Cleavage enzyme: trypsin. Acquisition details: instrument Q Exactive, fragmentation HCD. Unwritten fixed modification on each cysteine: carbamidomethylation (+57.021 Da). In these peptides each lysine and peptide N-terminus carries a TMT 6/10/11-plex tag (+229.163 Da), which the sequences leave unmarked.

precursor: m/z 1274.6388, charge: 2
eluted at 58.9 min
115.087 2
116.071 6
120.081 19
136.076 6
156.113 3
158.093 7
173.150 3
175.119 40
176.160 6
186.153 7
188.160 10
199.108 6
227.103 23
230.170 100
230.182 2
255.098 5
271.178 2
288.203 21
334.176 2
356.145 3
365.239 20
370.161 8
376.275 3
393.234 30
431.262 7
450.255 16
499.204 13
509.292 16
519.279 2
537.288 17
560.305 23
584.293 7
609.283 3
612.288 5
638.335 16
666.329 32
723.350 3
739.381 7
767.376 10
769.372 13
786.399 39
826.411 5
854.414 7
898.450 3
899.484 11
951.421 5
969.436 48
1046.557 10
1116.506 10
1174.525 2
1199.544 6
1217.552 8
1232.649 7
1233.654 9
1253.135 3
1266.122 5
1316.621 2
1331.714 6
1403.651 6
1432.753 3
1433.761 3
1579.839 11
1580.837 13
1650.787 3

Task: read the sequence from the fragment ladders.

For precursor m/z 1274.6388 and charge 2+: neutral mass 2547.263 Da.

The y series goes from the C-terminus, and its starting value is water plus a proton (19.018):
y1 175.119: +156.101 = R
y2 288.203: +113.084 = L/I
y3 431.262: +143.059 = E(+14.02)
y4 560.305: +129.043 = E
y6 786.399: +226.094 = perhaps E + P (order unknown)
y7 899.484: +113.085 = L/I
y8 1046.557: +147.073 = F
y(n) 1232.649: +186.092 = perhaps W, or S + V (order unknown)
y(n) 1331.714: +99.065 = V
y(n) 1579.839: +248.125 = perhaps F + T (order unknown)
The gap from the last y ion to the whole peptide (MH+) is 968.43, which corresponds to a stretch of undetermined residues

From the N-terminus, the b series, with one proton (1.007) as its origin:
b1 393.234: +392.227 = Y with the terminal +229.16
b2 450.255: +57.021 = G
b3 537.288: +87.033 = S
b4 666.329: +129.041 = E
b5 767.376: +101.047 = T
b6 854.414: +87.038 = S
b7 969.436: +115.022 = D
b8 1116.506: +147.070 = F
b9 1217.552: +101.046 = T
b10 1316.621: +99.069 = V
b11 1403.651: +87.030 = S

The complement of y 1046.557 lies 99.07 from b 1403.651: V

So far the sequence reads YGSETSDFTVSVFL[226.094 Da]EE[+14.0157]LR, with masses in place of the unread parts. Mass does not tell L from I, so L stands for either.

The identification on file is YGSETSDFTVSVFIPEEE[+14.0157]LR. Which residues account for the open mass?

The gap of 226.094 is PE, calculated 226.095.
Whole peptide: calculated 2547.258 Da, measured 2547.263.

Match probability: 85%
Assigned peaks:
imm(F): 120.081
imm(Y): 136.076
y1-NH3: 158.093
y1: 175.119
internal PE-CO: 199.108
internal PE: 227.103
cleaved tag: 230.170
y2-NH3: 271.178
y2: 288.203
internal SVF: 334.176
internal PEE: 356.145
a1: 365.239
b1: 393.234
y3: 431.262
b2: 450.255
internal PEEE[+14.0157]: 499.204
a3: 509.292
b3-H2O: 519.279
b3: 537.288
y4: 560.305
internal PEEE[+14.0157]L: 612.288
a4: 638.335
b4: 666.329
a5: 739.381
b5: 767.376
y6-NH3: 769.372
y6: 786.399
a6: 826.411
b6: 854.414
y7: 899.484
b7-H2O: 951.421
b7: 969.436
y8: 1046.557
b8: 1116.506
b9-H2O: 1199.544
b9: 1217.552
y10: 1232.649
y10 13C: 1233.654
precursor-NH3(2+): 1266.122
b10: 1316.621
y11: 1331.714
b11: 1403.651
y13: 1579.839
y13 13C: 1580.837